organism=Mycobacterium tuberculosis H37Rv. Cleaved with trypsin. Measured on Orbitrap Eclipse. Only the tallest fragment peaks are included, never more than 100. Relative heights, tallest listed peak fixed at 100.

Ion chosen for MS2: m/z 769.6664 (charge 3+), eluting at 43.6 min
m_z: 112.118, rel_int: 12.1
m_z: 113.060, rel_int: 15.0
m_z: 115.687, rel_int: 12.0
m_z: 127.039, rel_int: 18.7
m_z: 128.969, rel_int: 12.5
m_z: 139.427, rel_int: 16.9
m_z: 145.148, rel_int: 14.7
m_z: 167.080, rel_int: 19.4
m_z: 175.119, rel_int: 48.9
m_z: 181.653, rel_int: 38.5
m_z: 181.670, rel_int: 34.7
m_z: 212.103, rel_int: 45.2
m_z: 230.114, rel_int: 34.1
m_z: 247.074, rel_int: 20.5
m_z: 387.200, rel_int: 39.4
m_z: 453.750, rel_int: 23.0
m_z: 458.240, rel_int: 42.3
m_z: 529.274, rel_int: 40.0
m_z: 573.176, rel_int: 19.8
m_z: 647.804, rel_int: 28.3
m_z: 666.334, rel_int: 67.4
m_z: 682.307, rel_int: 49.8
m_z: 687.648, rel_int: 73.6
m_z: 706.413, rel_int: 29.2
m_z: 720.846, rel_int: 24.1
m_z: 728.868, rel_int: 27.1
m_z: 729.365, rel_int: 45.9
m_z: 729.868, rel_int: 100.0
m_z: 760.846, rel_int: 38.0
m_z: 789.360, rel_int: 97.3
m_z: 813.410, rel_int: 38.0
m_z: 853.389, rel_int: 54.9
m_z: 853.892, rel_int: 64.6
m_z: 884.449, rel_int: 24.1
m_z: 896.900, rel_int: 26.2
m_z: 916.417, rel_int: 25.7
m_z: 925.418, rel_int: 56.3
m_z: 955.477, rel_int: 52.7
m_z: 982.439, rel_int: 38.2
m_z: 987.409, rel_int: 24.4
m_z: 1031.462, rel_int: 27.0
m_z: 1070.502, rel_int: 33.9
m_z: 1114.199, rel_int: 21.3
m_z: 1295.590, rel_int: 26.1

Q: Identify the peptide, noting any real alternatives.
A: MDPNGSGAGPESHDAAFHAAPDR [very high]

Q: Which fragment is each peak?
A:
| m/z | ion |
|---|---|
| 789.360 | y15(2+) |
| 687.648 | y21(3+) |
| 666.334 | y6 |
| 853.892 | y17(2+) M+1 |
| 925.418 | y19(2+) |
| 853.389 | y17(2+) |
| 955.477 | y9 |
| 175.119 | y1 |
| 212.103 | int. PN |
| 458.240 | y4 |
| 529.274 | y5 |
| 387.200 | y3 |
| 982.439 | y20(2+) |
| 760.846 | y14(2+) |
| 813.410 | y7 |
| 1070.502 | y10 |
| 647.804 | y12(2+) |
| 896.900 | y18(2+) |
| 916.417 | y19-18(2+) |
| 884.449 | y8 |
| 247.074 | b2 |